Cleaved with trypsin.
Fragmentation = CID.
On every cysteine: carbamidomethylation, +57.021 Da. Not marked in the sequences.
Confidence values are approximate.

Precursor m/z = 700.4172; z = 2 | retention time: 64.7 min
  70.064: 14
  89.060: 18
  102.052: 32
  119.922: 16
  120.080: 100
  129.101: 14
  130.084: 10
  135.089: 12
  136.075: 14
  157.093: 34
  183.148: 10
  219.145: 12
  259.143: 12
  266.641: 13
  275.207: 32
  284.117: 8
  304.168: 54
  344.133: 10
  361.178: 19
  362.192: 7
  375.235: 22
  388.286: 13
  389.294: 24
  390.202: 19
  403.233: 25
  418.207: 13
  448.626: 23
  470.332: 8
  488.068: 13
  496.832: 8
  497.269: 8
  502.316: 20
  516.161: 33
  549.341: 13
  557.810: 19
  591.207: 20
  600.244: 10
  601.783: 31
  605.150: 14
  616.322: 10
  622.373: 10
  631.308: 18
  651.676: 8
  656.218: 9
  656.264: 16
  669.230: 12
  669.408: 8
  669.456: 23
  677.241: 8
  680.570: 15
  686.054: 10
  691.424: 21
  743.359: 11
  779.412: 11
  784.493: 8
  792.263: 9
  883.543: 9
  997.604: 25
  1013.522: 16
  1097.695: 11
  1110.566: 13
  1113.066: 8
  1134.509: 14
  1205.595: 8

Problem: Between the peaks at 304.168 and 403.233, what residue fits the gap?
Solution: The interval measures 99.065 and matches valine (V), residue mass 99.068.

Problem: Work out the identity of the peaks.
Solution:
y2 +KK 275.21
y7 784.49
y10 +GGV 997.60
y12^2+ +FV 622.37
b3 +VGF 304.17
b4 +V 403.23
y1-NH3 130.08
a2 129.10
imm(P) 70.06
imm(F) 120.08

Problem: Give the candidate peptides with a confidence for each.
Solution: VGFVGGVDAPLIKK
Certainty: confident

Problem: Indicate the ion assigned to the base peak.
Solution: Ion: imm(F). m/z: 120.080. Corresponds to the immonium ion of phenylalanine.

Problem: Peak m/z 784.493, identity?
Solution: Peak at m/z 784.493, assigned y7: the last 7 residues (DAPLIKK), charge 1+.